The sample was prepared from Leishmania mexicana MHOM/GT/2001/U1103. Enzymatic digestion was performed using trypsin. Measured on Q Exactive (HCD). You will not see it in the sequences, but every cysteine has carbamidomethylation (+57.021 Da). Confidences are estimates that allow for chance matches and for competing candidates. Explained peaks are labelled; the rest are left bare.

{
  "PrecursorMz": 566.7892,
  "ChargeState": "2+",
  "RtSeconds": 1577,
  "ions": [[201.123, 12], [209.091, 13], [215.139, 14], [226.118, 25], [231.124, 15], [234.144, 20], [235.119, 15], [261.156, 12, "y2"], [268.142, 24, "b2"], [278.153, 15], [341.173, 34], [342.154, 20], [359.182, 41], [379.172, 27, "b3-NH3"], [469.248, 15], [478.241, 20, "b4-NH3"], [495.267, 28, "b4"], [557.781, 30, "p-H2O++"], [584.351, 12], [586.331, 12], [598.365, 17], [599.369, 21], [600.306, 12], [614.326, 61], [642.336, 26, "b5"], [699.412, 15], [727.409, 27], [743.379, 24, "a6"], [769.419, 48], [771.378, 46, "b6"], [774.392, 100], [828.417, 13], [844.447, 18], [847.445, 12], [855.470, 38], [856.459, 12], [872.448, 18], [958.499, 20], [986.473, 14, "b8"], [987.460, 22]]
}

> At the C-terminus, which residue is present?
That is lysine (K).

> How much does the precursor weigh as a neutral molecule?
In daltons, 1131.564, from (m/z − 1.00728) × 2.

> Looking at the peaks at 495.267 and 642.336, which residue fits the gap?
The gap comes to 147.069. The residue that fits is phenylalanine (F), residue mass 147.068.

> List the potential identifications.
(-17.03)-QRQVFETNK
Estimated probability: 99%

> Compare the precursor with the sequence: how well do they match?
The computed m/z is 566.7909; the error is therefore -3.0 ppm.

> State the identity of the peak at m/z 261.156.
Peak at m/z 261.156, assigned y2: the last 2 residues (NK), charge 1+.

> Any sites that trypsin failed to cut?
Yes; the enzyme missed 1, after R2.

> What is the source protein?
Uncharacterized protein (LMXM_36_3300, E9ATA9), residues 470 to 478.